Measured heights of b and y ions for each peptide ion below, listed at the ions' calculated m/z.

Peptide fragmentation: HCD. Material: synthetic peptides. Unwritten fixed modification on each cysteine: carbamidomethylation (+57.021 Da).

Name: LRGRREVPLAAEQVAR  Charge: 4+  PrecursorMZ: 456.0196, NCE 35
173.116 1 y3^2
175.119 43 y1
213.810 1 b5^3
237.145 2 y4^2
242.161 1 b4^2
246.156 55 y2
256.824 25 b6^3
270.192 2 b2
289.847 21 b7^3
301.666 1 y5^2
320.212 27 b5^2
322.198 100 b8^3
327.214 1 b3
337.185 1 y6^2
345.224 66 y3
359.893 61 b9^3
383.572 53 b10^3
384.733 5 b6^2
407.251 22 b11^3
434.267 9 b7^2
450.265 15 b12^3
473.283 55 y4
482.794 9 b8^2
492.951 4 b13^3
539.336 38 b9^2
574.854 51 b10^2
602.326 27 y5
610.373 23 b11^2
639.416 1 b5
673.363 16 y6
674.894 12 b12^2
738.923 3 b13^2
744.400 7 y7
857.484 1 y8
954.537 1 y9

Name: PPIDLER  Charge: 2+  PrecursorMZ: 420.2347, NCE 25
175.119 6 y1
195.113 3 b2
304.162 1 y2
308.197 2 b3
323.182 1 y5^2
371.708 100 y6^2
417.246 11 y3
423.224 5 b4
532.273 21 y4
536.308 1 b5
645.357 20 y5
665.350 4 b6
742.409 84 y6

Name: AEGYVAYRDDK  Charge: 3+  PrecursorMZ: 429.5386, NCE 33
147.113 20 y1
201.087 46 b2
258.108 6 b3
262.140 48 y2
348.669 3 y5^2
377.167 2 y3
384.188 25 y6^2
433.722 40 y7^2
515.254 13 y8^2
520.240 1 b5
533.268 10 y4
543.764 48 y9^2
608.286 11 y10^2
696.331 35 y5
767.368 100 y6
866.437 42 y7
1029.500 2 y8

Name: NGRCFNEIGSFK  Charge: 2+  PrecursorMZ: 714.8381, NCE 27
147.113 62 y1
294.181 74 y2
328.173 16 b3
381.213 36 y3
438.235 100 y4
439.682 17 b7^2
488.203 5 b4
496.224 12 b8^2
524.735 14 b9^2
551.319 60 y5
629.306 3 y10^2
635.272 11 b5
657.817 13 y11^2
680.361 15 y6
749.315 15 b6
794.404 15 y7
878.357 97 b7
941.473 9 y8
991.441 78 b8
1048.463 33 b9
1101.503 14 y9
1135.495 68 b10
1282.563 48 b11

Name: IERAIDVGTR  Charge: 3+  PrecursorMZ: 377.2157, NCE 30
175.119 27 y1
200.121 6 b3^2
216.632 1 y4^2
235.640 3 b4^2
243.134 3 b2
276.167 8 y2
333.188 100 y3
349.695 8 b6^2
399.229 15 b7^2
399.235 15 b3
432.257 69 y4
444.257 27 y8^2
470.272 22 b4
508.778 91 y9^2
547.283 36 y5
583.356 8 b5
660.367 5 y6
698.383 62 b6
731.405 9 y7

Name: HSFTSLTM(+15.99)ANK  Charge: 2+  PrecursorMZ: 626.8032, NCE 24
147.113 8 y1
225.098 100 b2
261.156 11 y2
332.193 8 y3
372.167 18 b3
441.223 1 y8^2
461.210 2 b8^2
473.214 9 b4
479.228 5 y4
496.729 2 b9^2
553.750 1 b10^2
558.274 2 y10^2
560.246 4 b5
580.276 12 y5
673.330 9 b6
693.360 5 y6
774.378 5 b7
780.392 15 y7
881.440 25 y8
921.413 5 b8
992.451 8 b9
1028.508 64 y9
1106.494 7 b10
1115.540 53 y10

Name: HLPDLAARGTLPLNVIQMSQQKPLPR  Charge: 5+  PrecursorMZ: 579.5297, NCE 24
175.119 1 y1
251.150 18 b2
272.172 4 y2
404.889 3 y10^3
414.903 10 b12^3
442.583 13 y11^3
452.598 2 b13^3
463.230 1 b4
475.606 2 y12^3
477.280 8 y8^2
482.309 8 y4
490.612 8 b14^3
513.621 3 y13^3
516.783 3 b10^2
523.635 15 b15^3
542.800 24 y9^2
573.325 100 b11^2
583.666 2 y15^3
606.830 98 y10^2
610.404 1 y5
621.851 3 b12^2
663.372 85 y11^2
678.393 36 b13^2
712.906 22 y12^2
718.388 2 b7
719.393 1 b20^3
735.415 82 b14^2
769.927 29 y13^2
784.949 34 b15^2
826.469 2 y14^2
841.491 3 b16^2
905.520 1 b17^2
953.553 2 y8
1084.593 1 y9
1145.643 1 b11

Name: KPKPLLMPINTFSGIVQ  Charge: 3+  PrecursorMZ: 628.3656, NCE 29
147.076 100 y1
226.155 6 b2
246.145 39 y2
354.250 2 b3
404.759 2 b7^2
453.286 4 b8^2
503.282 2 y5
509.828 3 b9^2
566.849 3 b10^2
617.373 11 b11^2
677.471 2 b6
690.907 8 b12^2
734.423 7 b13^2
762.934 39 b14^2
808.511 12 b7
819.476 60 b15^2
869.010 30 b16^2
1018.648 2 b9